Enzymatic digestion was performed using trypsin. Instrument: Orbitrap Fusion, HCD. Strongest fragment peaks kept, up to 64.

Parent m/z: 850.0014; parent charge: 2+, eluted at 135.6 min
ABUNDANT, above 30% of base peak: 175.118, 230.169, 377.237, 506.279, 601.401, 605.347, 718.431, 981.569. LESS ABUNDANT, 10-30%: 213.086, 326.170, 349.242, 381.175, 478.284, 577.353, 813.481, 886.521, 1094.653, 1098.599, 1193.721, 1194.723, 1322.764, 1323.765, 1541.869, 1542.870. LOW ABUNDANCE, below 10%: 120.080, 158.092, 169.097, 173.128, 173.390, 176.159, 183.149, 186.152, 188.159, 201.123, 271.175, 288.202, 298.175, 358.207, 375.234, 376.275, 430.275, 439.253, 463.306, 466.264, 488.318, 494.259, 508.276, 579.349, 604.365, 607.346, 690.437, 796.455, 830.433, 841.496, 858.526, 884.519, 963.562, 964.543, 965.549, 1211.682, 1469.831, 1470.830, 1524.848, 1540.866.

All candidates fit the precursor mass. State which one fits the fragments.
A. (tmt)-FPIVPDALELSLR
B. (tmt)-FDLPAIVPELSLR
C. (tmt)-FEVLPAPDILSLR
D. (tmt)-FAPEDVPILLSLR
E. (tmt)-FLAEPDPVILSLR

Option C. Count the b and y ions that match: 7 for A, 12 for B, 18 for C, 9 for D and 10 for E.

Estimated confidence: near certain, 99%
Annotated peaks: b(2) = 506.28; b(3) = 605.35; b(4) = 718.43; y(9) = 981.57; y(5) = 601.40; cleaved tag = 230.17; y(1) = 175.12; b(1) = 377.24; a(3) = 577.35; y(10) = 1094.65; y(11) isotope = 1194.72; b(6) = 886.52; b(8) = 1098.60; a(2) = 478.28; a(1) = 349.24; internal PD = 213.09; y(11) = 1193.72; internal PDI = 326.17; y(12) isotope = 1323.77; internal PAPD = 381.18; y(7) = 813.48; y(12) = 1322.76; internal PAPDI = 494.26; a(4) = 690.44; y(3)-NH3 = 358.21; y(1)-NH3 = 158.09; y(8) = 884.52; y(2)-NH3 = 271.18; y(3) = 375.23; internal PA = 169.10; y(4) = 488.32; internal LS = 201.12; internal PAPDIL = 607.35; y(9)-NH3 isotope = 965.55; internal LS-CO = 173.13; y(9)-NH3 = 964.54; y(2) = 288.20; internal EVLP = 439.25; y(9)-H2O = 963.56; y(7)-NH3 = 796.46; b(9) = 1211.68; a(6) = 858.53; Imm-F = 120.08